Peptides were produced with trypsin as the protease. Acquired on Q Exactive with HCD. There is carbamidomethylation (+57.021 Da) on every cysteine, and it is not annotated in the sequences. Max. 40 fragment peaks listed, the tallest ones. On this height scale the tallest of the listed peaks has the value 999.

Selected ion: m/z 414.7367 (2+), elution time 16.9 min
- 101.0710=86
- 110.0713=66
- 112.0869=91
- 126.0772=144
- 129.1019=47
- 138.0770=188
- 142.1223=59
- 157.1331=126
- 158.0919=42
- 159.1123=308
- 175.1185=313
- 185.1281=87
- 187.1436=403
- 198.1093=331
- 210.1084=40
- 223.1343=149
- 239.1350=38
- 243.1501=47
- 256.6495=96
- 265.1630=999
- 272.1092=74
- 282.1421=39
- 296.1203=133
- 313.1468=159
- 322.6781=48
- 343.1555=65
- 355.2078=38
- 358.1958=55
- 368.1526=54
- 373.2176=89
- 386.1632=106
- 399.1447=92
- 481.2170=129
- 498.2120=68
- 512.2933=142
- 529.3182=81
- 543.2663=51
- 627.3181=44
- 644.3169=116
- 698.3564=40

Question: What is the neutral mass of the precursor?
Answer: From (m/z − 1.00728) × 2 we get 827.459 Da.

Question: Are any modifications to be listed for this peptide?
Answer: No, none to report.

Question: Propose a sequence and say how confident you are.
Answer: {"LADPTRR": "99%"}

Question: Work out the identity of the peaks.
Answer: 112.0869 (immonium R-NH3), 157.1331 (a(2)), 158.0919 (y(1)-NH3), 175.1185 (y(1)), 185.1281 (b(2)), 256.6495 (y(4)-NH3++), 265.1630 (y(4)++), 282.1421 (b(3)-H2O), 322.6781 (y(5)++), 355.2078 (internal PTR), 358.1958 (y(6)++), 512.2933 (y(4)-NH3), 529.3182 (y(4)), 627.3181 (y(5)-NH3), 698.3564 (y(6)-NH3)

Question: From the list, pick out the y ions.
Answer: y1, y4, y5 and y6.

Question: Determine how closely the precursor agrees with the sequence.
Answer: The theoretical m/z is 414.7380, which gives an error of -3.0 ppm.

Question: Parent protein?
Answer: Protein LEG1 homolog (LEG1, Q6P5S2, Homo sapiens), residues 103 to 109 (not unique: other genes encoding it, 1).

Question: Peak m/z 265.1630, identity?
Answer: Ion y(4)++ is the peak at m/z 265.1630: the last 4 residues (PTRR), charge 2+.